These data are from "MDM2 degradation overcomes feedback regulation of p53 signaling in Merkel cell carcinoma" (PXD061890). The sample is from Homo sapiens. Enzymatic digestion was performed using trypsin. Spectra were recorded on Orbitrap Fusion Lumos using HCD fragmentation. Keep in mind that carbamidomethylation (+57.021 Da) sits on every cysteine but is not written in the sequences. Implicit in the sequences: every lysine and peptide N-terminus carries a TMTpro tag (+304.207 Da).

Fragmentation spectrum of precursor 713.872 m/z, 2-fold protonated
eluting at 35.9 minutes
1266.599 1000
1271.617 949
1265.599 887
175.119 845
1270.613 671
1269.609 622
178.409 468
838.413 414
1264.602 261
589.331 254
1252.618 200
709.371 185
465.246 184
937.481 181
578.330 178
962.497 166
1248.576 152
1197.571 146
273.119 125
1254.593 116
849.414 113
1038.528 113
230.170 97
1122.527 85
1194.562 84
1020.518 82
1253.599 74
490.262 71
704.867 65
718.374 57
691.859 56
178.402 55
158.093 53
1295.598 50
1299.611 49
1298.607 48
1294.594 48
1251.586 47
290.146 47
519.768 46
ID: CLMEVTVDR (prob. 99%)
Chemical formula: C53[13C]7H104N14[15N]2O19S2
Monoisotopic mass: 1425.7281 Da
Intensity explained: 36%
Precursor neutral mass: 1425.729 Da
Stretches of unproven order: none
Labelled peaks: 175.12 y1; 838.41 b4; 589.33 y5; 1252.62 b8; 709.37 b3; 465.25 b1; 937.48 b5; 578.33 b2; 962.50 y8; 273.12 y2-NH3; 849.41 y7; 1038.53 b6; 1020.52 b6-H2O; 490.26 y4; 704.87 precursor-H2O++; 718.37 y6; 158.09 y1-NH3; 290.15 y2